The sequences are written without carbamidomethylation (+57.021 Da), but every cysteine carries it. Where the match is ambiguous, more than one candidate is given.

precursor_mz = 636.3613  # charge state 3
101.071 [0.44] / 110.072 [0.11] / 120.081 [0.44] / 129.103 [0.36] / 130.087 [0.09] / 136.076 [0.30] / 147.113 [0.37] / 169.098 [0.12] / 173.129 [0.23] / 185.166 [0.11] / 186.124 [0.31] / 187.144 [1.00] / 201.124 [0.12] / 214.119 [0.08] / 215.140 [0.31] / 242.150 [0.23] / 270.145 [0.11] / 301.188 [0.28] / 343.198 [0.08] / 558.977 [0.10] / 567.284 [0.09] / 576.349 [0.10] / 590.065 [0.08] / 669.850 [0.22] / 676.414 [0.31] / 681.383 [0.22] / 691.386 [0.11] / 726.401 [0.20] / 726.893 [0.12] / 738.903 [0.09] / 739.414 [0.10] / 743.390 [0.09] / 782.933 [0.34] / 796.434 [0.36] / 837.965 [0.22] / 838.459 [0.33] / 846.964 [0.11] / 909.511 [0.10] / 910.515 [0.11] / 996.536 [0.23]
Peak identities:
y1 +K	147.113
y5	576.349
y6 +Y	739.414
y7 +G	796.434
y8 +I	909.511
y9 +S	996.536
y12²⁺ +NDL	669.850
y13²⁺ +L	726.401
y14²⁺ +L	782.933
y15²⁺ +Q	846.964
b2 +TL	215.140
b3 +Q	343.198
y1-H2O	129.103
y1-NH3	130.087
y15-H2O²⁺	837.965
y15-NH3²⁺	838.459
a2	187.144
int(LS-CO)	173.129
int(LS)	201.124
int(LQ)	242.150
imm Q	101.071
imm Y	136.076
y8 isotope	910.515
Potential peptides:
1. TLQLLNDLSIGYSSVRK | very high, 99%
PTMs: none
Molecular formula: C84H143N23O27
Precursor mass error: +5.1 ppm
Bond coverage: 10 of 16
Taxon: Homo sapiens
Order not fixed by the main ion series: T1-L2, N6-L8, S13-R16

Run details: Sample species: Homo sapiens. Sample conditions: method: Q Exactive, LC-MS/MS. The digesting enzyme was trypsin. MS2 fragmentation method: HCD.